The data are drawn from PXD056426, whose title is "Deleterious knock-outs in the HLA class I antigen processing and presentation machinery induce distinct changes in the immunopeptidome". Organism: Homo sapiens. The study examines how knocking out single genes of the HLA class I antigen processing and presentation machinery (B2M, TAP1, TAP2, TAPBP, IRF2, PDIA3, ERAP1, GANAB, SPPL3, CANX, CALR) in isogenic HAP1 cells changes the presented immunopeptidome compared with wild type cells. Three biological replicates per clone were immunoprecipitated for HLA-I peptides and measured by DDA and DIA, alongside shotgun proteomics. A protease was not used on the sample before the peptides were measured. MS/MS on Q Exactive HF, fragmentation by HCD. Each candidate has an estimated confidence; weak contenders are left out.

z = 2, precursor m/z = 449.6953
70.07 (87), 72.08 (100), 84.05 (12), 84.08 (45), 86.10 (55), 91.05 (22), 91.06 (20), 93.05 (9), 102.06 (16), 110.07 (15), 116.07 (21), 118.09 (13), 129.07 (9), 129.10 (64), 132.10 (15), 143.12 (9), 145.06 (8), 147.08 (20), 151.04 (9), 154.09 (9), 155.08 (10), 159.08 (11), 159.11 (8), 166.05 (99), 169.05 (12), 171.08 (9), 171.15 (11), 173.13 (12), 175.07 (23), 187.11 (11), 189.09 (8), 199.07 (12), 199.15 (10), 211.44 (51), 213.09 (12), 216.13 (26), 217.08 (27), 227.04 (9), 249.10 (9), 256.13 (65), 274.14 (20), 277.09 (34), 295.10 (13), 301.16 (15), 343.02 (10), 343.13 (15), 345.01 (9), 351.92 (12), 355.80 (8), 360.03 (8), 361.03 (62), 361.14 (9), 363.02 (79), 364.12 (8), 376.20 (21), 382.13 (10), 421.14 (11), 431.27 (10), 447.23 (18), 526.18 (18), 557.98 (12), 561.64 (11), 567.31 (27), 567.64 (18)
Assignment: SSVVSGSEM[+15.9949]
Confidence: very strong
Close rivals: none close
Modifications: oxidation on M9
Molecular formula: C34H59N9O17S
Calculated mass: 897.3750 Da
Explained intensity: 32%
Backbone bonds with an ion: 6 of 8
Source protein: Elongator complex protein 1 (ELP1, O95163)
Precursor neutral mass: 897.376 Da
Identified fragments:
72.08: imm. V
84.05: imm. E-H2O
102.06: imm. E
147.08: a2+
166.05: y1+
175.07: b2+
256.13: b3-H2O+
274.14: b3+
277.09: y2-H2O+
295.10: y2+
361.14: internal-SGSE
364.12: y3-H2O+
382.13: y3+
421.14: y4-H2O+
526.18: y5+